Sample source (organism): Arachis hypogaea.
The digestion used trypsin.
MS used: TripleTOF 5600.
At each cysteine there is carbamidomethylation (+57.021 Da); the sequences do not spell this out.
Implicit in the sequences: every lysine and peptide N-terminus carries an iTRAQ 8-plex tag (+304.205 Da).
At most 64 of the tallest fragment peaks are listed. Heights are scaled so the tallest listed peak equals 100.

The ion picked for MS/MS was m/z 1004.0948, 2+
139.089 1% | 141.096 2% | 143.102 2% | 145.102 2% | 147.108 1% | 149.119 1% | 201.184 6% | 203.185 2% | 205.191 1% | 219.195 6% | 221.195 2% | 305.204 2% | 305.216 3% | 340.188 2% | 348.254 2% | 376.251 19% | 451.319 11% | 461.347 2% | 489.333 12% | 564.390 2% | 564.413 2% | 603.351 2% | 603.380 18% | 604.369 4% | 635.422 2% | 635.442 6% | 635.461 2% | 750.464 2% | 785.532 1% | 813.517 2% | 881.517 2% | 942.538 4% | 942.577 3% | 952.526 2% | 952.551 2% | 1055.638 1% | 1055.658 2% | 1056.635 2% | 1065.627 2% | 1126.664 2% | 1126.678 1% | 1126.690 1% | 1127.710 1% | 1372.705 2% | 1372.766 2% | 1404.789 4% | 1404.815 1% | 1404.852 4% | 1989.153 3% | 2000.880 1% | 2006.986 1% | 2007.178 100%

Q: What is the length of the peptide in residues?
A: The peptide has 13 residues.

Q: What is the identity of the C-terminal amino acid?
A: Lysine, written K.

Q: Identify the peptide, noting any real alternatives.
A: AINPLELAMDALK (0.99)

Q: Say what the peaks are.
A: [(305.216, "intact tag"), (340.188, "int PLE"), (348.254, "a1"), (376.251, "b1"), (451.319, "y1"), (461.347, "a2"), (489.333, "b2"), (564.413, "y2"), (603.380, "b3"), (635.442, "y3"), (750.464, "y4"), (813.517, "b5"), (881.517, "y5"), (942.538, "b6"), (952.551, "y6"), (1055.638, "b7"), (1065.627, "y7"), (1126.678, "b8"), (1372.766, "b10"), (1404.815, "y10"), (2007.178, "prec")]